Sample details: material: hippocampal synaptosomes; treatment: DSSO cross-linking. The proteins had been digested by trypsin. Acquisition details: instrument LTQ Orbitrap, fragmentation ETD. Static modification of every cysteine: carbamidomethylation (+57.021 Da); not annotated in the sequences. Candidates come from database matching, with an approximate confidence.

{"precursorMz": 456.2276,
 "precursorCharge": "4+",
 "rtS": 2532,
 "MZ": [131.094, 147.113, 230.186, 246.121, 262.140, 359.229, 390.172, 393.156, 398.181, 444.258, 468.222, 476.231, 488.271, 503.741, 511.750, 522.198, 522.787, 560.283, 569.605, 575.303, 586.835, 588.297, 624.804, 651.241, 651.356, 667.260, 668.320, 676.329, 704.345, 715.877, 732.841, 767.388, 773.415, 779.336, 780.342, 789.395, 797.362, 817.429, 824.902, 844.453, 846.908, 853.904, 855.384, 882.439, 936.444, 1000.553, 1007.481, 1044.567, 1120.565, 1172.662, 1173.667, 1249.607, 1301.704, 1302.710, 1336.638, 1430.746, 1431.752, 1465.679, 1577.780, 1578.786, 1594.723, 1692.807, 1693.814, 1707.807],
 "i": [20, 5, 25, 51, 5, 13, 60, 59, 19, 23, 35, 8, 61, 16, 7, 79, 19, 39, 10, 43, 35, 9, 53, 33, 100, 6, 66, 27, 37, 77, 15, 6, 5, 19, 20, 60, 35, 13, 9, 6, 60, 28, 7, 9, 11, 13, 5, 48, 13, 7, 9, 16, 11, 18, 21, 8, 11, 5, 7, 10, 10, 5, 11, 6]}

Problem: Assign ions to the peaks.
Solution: 147.11 (y1+); 262.14 (y2+); 667.26 (y5+); 131.09 (z1+); 246.12 (z2+); 393.16 (z3+); 522.20 (z4+); 651.24 (z5+); 779.34 (z6+); 390.17 (z6++); 468.22 (z7++); 503.74 (z8++); 560.28 (z9++); 624.80 (z10++); 668.32 (z11++); 732.84 (z12++); 797.36 (z13++); 853.90 (z14++); 569.61 (z14+++); 230.19 (c2+); 359.23 (c3+); 488.27 (c4+); 575.30 (c5+); 704.35 (c6+); 817.43 (c7+); 1044.57 (c9+); 522.79 (c9++); 1172.66 (c10+); 586.84 (c10++); 1301.70 (c11+); 651.36 (c11++); 1430.75 (c12+); 715.88 (c12++); 1577.78 (c13+); 789.40 (c13++); 1692.81 (c14+); 846.91 (c14++); 780.34 (z6+H+); 936.44 (z7+H+); 1007.48 (z8+H+); 1120.57 (z9+H+); 1249.61 (z10+H+); 1336.64 (z11+H+); 1465.68 (z12+H+); 1594.72 (z13+H+); 1707.81 (z14+H+); 1173.67 (c10+ isotope); 1431.75 (c12+ isotope); 1578.79 (c13+ isotope)

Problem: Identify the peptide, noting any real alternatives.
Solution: VLEESELARKEEM(+15.99)DK [99%]